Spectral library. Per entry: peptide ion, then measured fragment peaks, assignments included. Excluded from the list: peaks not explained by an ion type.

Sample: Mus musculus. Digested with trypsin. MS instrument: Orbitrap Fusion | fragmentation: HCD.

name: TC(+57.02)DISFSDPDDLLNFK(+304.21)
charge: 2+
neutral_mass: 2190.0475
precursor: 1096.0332
x: [120.0813, 201.1234, 207.1131, 213.0880, 234.0914, 235.1083, 262.0865, 276.0657, 305.2148, 328.1148, 377.1136, 451.3213, 462.2013, 490.1973, 598.3900, 712.4340, 825.5144, 938.6053, 1053.6289, 1248.6847, 1265.7103, 1266.7117]
ab: [9, 10, 7, 9, 9, 11, 29, 28, 17, 23, 100, 68, 12, 13, 40, 54, 26, 14, 16, 7, 27, 33]
ann: ["Imm-F", "internal IS", "internal SF-CO", "internal DP", "a2", "internal SF", "b2", "internal C(+57.02)D", "intact tag", "internal DPD", "b3", "y1", "a4", "b4", "y2", "y3", "y4", "y5", "y6", "y8-NH3", "y8", "y8 M+1"]
Match probability: 99%

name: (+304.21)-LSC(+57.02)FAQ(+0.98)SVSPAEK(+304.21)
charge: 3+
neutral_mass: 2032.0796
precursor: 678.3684
x: [120.0811, 305.2153, 374.7306, 418.2997, 451.3214, 505.3329, 562.3530, 580.3639, 651.4022, 665.3622, 748.4526, 784.4354, 812.4307, 835.4827, 883.4665, 1012.5110, 1081.5326, 1099.5398]
ab: [64, 26, 22, 19, 100, 9, 9, 40, 27, 61, 69, 9, 43, 33, 28, 20, 27, 12]
ann: ["Imm-F", "intact tag", "y4 2+", "b1", "y1", "b2", "y2-H2O", "y2", "y3", "b3", "y4", "a4", "b4", "y5", "b5", "b6", "b7-H2O", "b7"]
Match probability: 99%

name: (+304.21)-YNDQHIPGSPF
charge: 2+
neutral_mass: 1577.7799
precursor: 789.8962
x: [101.0713, 110.0715, 120.0810, 136.0761, 155.0819, 185.0925, 242.1142, 263.1398, 305.2159, 332.1606, 350.1733, 468.2815, 472.7321, 481.7383, 486.2372, 504.2480, 538.2811, 582.3228, 697.3511, 797.4153, 825.4095, 934.4730, 944.4523, 962.4685, 1047.5577, 1075.5543]
ab: [7, 60, 7, 10, 10, 7, 17, 100, 15, 7, 12, 5, 5, 60, 7, 33, 5, 6, 50, 8, 86, 34, 5, 74, 9, 14]
ann: ["Imm-Q", "Imm-H", "Imm-F", "Imm-Y", "internal PG", "internal SP", "internal PGS", "y2", "intact tag", "y3-H2O", "y3", "b1", "b5-H2O 2+", "b5 2+", "y5-H2O", "y5", "b6 2+", "b2", "b3", "a4", "b4", "a5", "b5-H2O", "b5", "a6", "b6"]
Match probability: 99%